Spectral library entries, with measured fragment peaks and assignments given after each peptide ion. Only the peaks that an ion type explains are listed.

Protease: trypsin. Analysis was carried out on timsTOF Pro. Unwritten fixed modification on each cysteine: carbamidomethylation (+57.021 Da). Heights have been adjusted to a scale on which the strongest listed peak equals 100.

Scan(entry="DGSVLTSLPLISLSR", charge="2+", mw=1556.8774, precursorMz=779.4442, mz=[260.085, 331.162, 341.145, 359.154, 375.232, 444.246, 462.261, 472.238, 543.830, 555.274, 558.317, 573.287, 575.355, 642.308, 660.314, 688.429, 755.389, 773.404, 785.483, 898.569, 985.603, 1086.650, 1199.729], rel_int=[3, 3, 14, 9, 2, 2, 10, 7, 2, 8, 4, 2, 2, 6, 4, 3, 4, 4, 100, 15, 29, 28, 15], annotation=["b3+", "a4+", "b4-H2O+", "b4+", "y3+", "a5+", "y4+", "b5+", "y10++", "b6-H2O+", "y5-NH3+", "b6+", "y5+", "b7-H2O+", "b7+", "y6+", "b8-H2O+", "b8+", "y7+", "y8+", "y9+", "y10+", "y11+"])
Assignment confidence: 99%

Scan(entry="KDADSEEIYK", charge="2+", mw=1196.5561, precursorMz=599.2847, mz=[302.099, 310.172, 315.165, 346.121, 423.256, 430.194, 459.203, 461.152, 517.221, 552.300, 590.768, 629.234, 646.264, 747.315, 757.299, 758.285, 768.380, 775.307, 860.399, 870.367, 883.395, 888.391, 954.438, 1051.458, 1069.464, 1197.566], rel_int=[6, 22, 6, 9, 16, 5, 6, 21, 12, 26, 23, 5, 50, 15, 34, 18, 14, 89, 20, 20, 11, 40, 52, 18, 50, 100], annotation=["internal-DAD", "y2+", "b3+", "internal-SEE", "y3+", "b4+", "internal-SEEI", "internal-DSEE", "b5+", "y4+", "p-NH3++", "b6-NH3+", "b6+", "a7+", "b7-H2O+", "b7-NH3+", "y6+", "b7+", "a8+", "b8-H2O+", "y7+", "b8+", "y8+", "b9+", "y9+", "p+"])
Assignment confidence: 99%